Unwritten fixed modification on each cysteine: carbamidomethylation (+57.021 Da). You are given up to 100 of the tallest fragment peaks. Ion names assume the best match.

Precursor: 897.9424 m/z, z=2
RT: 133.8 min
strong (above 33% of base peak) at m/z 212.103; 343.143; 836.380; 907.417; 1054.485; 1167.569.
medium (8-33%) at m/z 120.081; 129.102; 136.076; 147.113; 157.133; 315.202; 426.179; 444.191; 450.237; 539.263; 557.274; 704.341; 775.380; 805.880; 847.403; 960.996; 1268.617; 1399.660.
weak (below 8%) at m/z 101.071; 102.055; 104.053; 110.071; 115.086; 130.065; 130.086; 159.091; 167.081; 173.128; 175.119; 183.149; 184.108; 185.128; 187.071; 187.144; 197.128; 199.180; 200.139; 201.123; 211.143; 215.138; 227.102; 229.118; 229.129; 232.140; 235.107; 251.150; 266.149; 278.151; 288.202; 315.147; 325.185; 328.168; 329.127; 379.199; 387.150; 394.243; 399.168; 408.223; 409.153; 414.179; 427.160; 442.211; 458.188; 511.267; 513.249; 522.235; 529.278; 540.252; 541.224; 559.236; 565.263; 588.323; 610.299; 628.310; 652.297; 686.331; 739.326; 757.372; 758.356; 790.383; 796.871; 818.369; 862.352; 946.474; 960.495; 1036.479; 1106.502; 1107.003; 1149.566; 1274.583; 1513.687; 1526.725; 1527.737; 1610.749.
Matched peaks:
| m/z | ion |
|---|---|
| 147.113 | y1 |
| 278.151 | y2 |
| 379.199 | y3 |
| 450.237 | y4 |
| 565.263 | y5 |
| 652.297 | y6 |
| 739.326 | y7 |
| 836.380 | y8 |
| 907.417 | y9 |
| 1054.485 | y10 |
| 1167.569 | y11 |
| 1268.617 | y12 |
| 1399.660 | y13 |
| 1513.687 | y14 |
| 1610.749 | y15 |
| 805.880 | y15(2+) |
| 185.128 | b2 |
| 628.310 | b6 |
| 129.102 | y1-H2O |
| 130.086 | y1-NH3 |
| 818.369 | y8-H2O |
| 1036.479 | y10-H2O |
| 1149.566 | y11-H2O |
| 796.871 | y15-H2O(2+) |
| 610.299 | b6-H2O |
| 157.133 | a2 |
| 183.149 | int IP-CO |
| 184.108 | int PN-CO |
| 187.071 | int N[Deamidated]A |
| 187.144 | int TI-CO |
| 197.128 | int TI-H2O |
| 211.143 | int IP |
| 212.103 | int PN |
| 215.138 | int TI |
| 325.185 | int IPN |
| 343.143 | int PNM |
| 387.150 | int PSSN[Deamidated] |
| 444.191 | int PNMT |
| 458.188 | int PSSN[Deamidated]A |
| 557.274 | int PNMTI |
| 559.236 | int PSSN[Deamidated]AT |
| 704.341 | int PNMTIF |
| 104.053 | M immonium |
| 120.081 | F immonium |
Sequences that fit:
1. AIPNMTIFAPSSN[Deamidated]ATMK (prob. 99%)
Formula: C78H127N19O25S2; Theoretical neutral mass: 1793.8692 Da; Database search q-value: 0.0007; Precursor neutral mass: 1793.870 Da

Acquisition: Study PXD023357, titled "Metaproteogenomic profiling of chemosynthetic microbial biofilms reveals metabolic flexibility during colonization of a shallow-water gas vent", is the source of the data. Metaproteogenomic study of filamentous chemosynthetic microbial biofilms at a shallow-water CO2/H2S gas vent, comparing a young biofilm (grown 4 days on glass slides) with an established filament community on rocks. One sample of each stage was analysed by label-free metaproteomics, with metagenomes used for protein identification. Enzyme used for proteolysis: trypsin.